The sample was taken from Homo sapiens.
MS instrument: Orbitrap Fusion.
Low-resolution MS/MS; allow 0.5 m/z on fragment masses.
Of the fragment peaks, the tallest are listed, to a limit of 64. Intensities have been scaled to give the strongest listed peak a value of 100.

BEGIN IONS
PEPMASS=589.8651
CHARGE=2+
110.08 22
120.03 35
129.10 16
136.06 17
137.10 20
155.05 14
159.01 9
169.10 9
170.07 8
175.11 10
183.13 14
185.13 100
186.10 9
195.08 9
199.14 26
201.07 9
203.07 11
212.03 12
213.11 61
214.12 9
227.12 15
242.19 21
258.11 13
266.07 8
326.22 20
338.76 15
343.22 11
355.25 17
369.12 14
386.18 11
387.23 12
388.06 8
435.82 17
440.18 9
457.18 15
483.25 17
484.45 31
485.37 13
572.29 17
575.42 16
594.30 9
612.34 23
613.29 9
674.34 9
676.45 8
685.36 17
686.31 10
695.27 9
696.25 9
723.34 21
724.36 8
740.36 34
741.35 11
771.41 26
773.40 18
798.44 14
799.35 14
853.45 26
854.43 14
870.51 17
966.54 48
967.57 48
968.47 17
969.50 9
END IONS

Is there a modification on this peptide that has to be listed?
Yes, this peptide has a heavy SILAC label on K10.

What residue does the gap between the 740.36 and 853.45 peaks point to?
It works out to 113.09, which fits leucine or isoleucine (L/I) (residue mass 113.08).

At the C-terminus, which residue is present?
Lysine, K.

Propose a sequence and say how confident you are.
  VILIQEQLSK[+8.0142] (confidence 0.99)

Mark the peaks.
ion	m/z
y1	155.05
y2	242.19
y3	355.25
y4	483.25
y5	612.34
y6	740.36
y7	853.45
y8	966.54
b2	213.11
b3	326.22
y1-18	137.10
y5-18	594.30
y6-17	723.34
b2-18	195.08
a2	185.13
y5 13C	613.29
y6-17 13C	724.36
y6 13C	741.35
y7 13C	854.43

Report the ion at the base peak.
What appears at m/z 185.13 is a2, namely the first 2 residues (VI), charge 1+, minus CO.